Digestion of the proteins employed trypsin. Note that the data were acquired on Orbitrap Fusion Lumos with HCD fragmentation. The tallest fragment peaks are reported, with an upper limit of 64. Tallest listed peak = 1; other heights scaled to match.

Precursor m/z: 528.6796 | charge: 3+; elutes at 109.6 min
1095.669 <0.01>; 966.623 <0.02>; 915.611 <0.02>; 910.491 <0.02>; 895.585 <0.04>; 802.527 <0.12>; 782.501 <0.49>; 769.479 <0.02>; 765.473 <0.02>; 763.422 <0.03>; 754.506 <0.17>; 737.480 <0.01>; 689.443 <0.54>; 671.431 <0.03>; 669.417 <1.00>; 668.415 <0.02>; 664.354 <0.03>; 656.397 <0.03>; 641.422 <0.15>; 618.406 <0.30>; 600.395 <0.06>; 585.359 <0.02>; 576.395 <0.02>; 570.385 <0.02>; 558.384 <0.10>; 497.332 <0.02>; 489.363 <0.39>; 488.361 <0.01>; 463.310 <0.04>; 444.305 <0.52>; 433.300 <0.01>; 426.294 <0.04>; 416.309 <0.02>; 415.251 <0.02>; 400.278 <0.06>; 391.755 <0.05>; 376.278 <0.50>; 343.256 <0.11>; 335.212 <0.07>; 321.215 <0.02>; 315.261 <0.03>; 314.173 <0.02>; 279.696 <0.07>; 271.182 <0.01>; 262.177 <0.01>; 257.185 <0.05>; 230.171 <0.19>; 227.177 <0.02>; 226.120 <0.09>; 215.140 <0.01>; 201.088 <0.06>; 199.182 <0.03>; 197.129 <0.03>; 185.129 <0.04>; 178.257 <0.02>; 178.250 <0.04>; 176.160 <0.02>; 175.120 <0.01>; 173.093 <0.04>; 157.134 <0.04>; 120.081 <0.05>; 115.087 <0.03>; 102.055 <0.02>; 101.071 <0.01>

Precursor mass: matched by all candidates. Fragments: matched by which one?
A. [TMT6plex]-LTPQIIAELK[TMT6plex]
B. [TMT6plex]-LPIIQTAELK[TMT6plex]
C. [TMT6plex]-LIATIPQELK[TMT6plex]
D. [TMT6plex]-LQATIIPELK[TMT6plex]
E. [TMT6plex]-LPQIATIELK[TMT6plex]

A, that is, [TMT6plex]-LTPQIIAELK[TMT6plex].

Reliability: very strong
Fragment assignments: 101.071 is immonium Q, 102.055 is immonium E, 157.134 is internal IA-28, 173.093 is internal AE-28, 185.129 is internal IA, 199.182 is internal II-28, 201.088 is internal AE, 226.120 is internal PQ, 227.177 is internal II, 230.171 is tag ion, 314.173 is internal IAE, 315.261 is a1, 343.256 is b1, 376.278 is y1, 416.309 is a2, 426.294 is b2-18, 444.305 is b2, 489.363 is y2, 600.395 is y3-18, 618.406 is y3, 641.422 is a4, 669.417 is b4, 671.431 is y4-18, 689.443 is y4, 754.506 is a5, 765.473 is b5-17, 782.501 is b5, 802.527 is y5, 895.585 is b6, 915.611 is y6, 966.623 is b7, 1095.669 is b8